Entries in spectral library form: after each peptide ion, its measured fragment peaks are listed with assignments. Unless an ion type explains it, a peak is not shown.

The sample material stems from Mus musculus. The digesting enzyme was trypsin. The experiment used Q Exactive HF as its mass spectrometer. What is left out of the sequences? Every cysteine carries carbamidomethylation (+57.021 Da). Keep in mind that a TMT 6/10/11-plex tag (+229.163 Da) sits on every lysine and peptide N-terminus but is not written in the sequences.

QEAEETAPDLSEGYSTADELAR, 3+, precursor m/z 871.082
102.056 163 E immonium
112.087 31 R-NH3 immonium
136.076 235 Y immonium
141.103 48 int(AP-CO)
158.093 76 y1-NH3
169.097 60 int(AP)
171.077 35 int(ST-H2O)
173.092 71 int(TA)
175.119 334 y1
185.092 198 int(PD-CO)
187.071 55 int(EG)
189.087 59 int(ST)
199.072 35 int(SE-H2O)
201.124 65 int(LS)
213.087 999 int(PD)
217.082 93 int(SE)
229.130 81 y2-NH3
230.170 314 tag ion
245.077 57 int(DE)
246.156 101 y2
274.104 83 int(SEG)
284.124 96 int(APD)
316.113 53 int(ADE)
326.171 178 int(PDL)
330.234 63 a1
342.214 37 y3-NH3
358.162 31 int(DEL)
358.229 224 b1
359.240 157 y3
413.203 65 int(PDLS)
459.277 75 a2
470.275 44 y4-H2O
487.272 418 b2
488.283 546 y4
530.314 59 a3
558.309 469 b3
603.311 125 y5
659.357 105 a4
674.348 148 y6
687.352 673 b4
775.396 170 y7
788.400 134 a5
816.395 685 b5
844.418 33 y8-H2O
862.428 436 y8
889.448 130 a6
899.433 420 b6-H2O
917.443 536 b6
960.486 109 a7
970.469 251 b7-H2O
988.480 495 b7
1025.492 159 y9
1064.502 32 y10-H2O
1082.513 445 y10
1193.544 53 y11-H2O
1200.559 171 b9
1211.556 128 y11
1298.587 190 y12
1411.673 61 y13
1623.752 47 y15
ID confidence: 99%

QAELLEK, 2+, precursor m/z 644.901
101.072 26 Q immonium
102.056 31 E immonium
183.077 25 int(AE-H2O)
201.087 32 int(AE)
215.140 12 int(EL-CO)
230.171 999 tag ion
243.134 26 int(EL)
314.172 28 int(AEL)
330.234 143 a1
358.230 297 b1
376.276 342 y1
401.272 65 a2
429.267 131 b2
487.309 32 y2-H2O
505.319 142 y2
530.315 83 a3
558.310 356 b3
618.404 128 y3
671.394 226 b4
731.489 87 y4
756.484 11 a5
784.479 121 b5
842.517 11 y5-H2O
860.527 32 y5
913.523 76 b6
931.567 99 y6
ID confidence: 99%

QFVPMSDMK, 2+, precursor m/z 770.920
120.081 44 F immonium
201.107 34 int(PM-CO)
229.101 26 int(PM)
230.170 999 tag ion
316.132 16 int(PMS)
330.234 250 a1
358.229 699 b1
376.276 286 y1
431.160 68 int(PMSD)
477.303 250 a2
488.270 12 b2-NH3
505.297 664 b2
507.317 360 y2
562.203 13 int(PMSDM)
576.372 154 a3
604.367 254 b3
622.344 42 y3
701.420 12 b4
709.377 96 y4
840.418 36 y5
919.461 22 y6-H2O
937.470 312 y6
1034.517 29 b7
1036.536 37 y7
1183.602 18 y8
1184.606 21 y8 iso1
ID confidence: 99%

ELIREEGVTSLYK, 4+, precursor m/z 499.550
102.056 63 E immonium
136.076 739 Y immonium
230.170 335 tag ion
270.173 54 y2++
331.218 32 a1
359.212 72 b1
359.250 14 y1-NH3
371.246 70 b4++
376.276 981 y1
427.256 14 b5-NH3++
435.766 49 b5++
444.304 14 a2
472.298 116 b2
528.799 593 b7++
539.340 999 y2
578.334 131 b8++
585.383 90 b3
619.852 251 b9-H2O++
628.858 153 b9++
652.423 70 y3
663.367 226 b10-H2O++
672.373 123 b10++
724.457 56 b4-NH3
739.455 38 y4
853.500 80 b5-NH3
982.543 41 b6-NH3
1039.562 83 b7-NH3
1056.586 45 b7
1127.659 27 a8
1138.635 13 b8-NH3
1155.655 15 b8
ID confidence: 90%

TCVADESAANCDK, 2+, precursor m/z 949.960
133.043 15 C(cam) immonium
159.076 14 int(SA)
230.170 999 tag ion
232.111 36 int(CV-CO)
260.107 24 int(CV)
303.223 109 a1
331.218 191 b1
359.249 16 y1-NH3
376.276 592 y1
446.171 12 int(CVAD)
463.254 123 a2
473.237 28 b2-H2O
491.249 339 b2
491.303 82 y2
562.323 230 a3
590.318 189 b3
651.335 111 y3
661.356 138 b4
748.351 27 y4-NH3
758.373 17 b5-H2O
765.377 130 y4
776.383 422 b5
836.414 113 y5
877.431 48 a6
905.425 142 b6
907.452 76 y6
940.946 11 prec-H2O++
941.448 28 prec-NH3++
964.461 35 a7
974.447 41 b7-H2O
992.457 144 b7
994.483 112 y7
1035.498 38 a8
1045.487 36 b8-H2O
1063.495 101 b8
1105.521 27 y8-H2O
1123.527 89 y8
1134.534 59 b9
1221.535 14 y9-NH3
1238.555 47 y9
1248.574 42 b10
1292.568 13 y10-NH3
1309.589 70 y10
1523.633 48 b12
1568.682 17 y12
ID confidence: 99%